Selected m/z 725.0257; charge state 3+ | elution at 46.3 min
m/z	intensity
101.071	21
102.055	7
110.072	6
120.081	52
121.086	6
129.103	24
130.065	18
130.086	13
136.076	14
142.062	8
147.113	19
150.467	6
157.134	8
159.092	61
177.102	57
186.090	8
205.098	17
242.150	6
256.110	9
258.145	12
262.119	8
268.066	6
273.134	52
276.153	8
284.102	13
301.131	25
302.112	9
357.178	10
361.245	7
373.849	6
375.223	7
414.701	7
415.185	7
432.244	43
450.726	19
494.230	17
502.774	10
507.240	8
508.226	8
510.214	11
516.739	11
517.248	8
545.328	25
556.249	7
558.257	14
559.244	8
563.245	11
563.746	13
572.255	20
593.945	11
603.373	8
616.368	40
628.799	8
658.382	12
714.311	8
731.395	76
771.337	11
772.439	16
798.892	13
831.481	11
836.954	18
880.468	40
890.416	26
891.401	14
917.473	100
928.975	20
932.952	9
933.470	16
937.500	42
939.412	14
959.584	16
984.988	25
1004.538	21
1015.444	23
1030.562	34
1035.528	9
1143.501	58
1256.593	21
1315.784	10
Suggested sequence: GFGWEHGPFQIWDAIGVEK (99%)
PTMs: none; Formula: C104H141N25O27; Precursor error: +5.7 ppm; Matched intensity: 59%; Backbone bonds with an ion: 12 of 18; Protein match: 3-hydroxyacyl-CoA dehydrogenase NAD-binding protein (Celly_2545, F0RIL8); Residues: 398-416; Peptide ends: one end was not made by the enzyme
Peaks accounted for:
- y1, 147.11
- y2, 276.15
- y3, 375.22
- y4, 432.24
- y5, 545.33
- y6, 616.37
- y7, 731.40
- y8, 917.47
- y9, 1030.56
- y17(2+), 984.99
- b2, 205.10
- b3, 262.12
- b9, 1015.44
- b9(2+), 508.23
- b10, 1143.50
- b10(2+), 572.26
- b11, 1256.59
- b11(2+), 628.80
- y1-H2O, 129.10
- y1-NH3, 130.09
- y2-H2O, 258.15
- y8-NH3(2+), 450.73
- b10-H2O(2+), 563.25
- b10-NH3(2+), 563.75
- b16-NH3(2+), 891.40
- a2, 177.10
- int. QI, 242.15
- int. WD, 302.11
- int. DAIG, 357.18
- int. GWEH, 510.21
- imm. Q, 101.07
- imm. E, 102.06
- imm. H, 110.07
- imm. F, 120.08
- imm. W, 159.09
- imm. F M+1, 121.09

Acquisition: Species listed for the study: Cellulophaga lytica and Pseudosulfitobacter pseudonitzschiae. Sample details: material: cells from agar colonies; medium: RMAR agar (1.2% agar). The proteins underwent trypsin digestion. How were the spectra acquired? On Orbitrap Exploris 480, using HCD.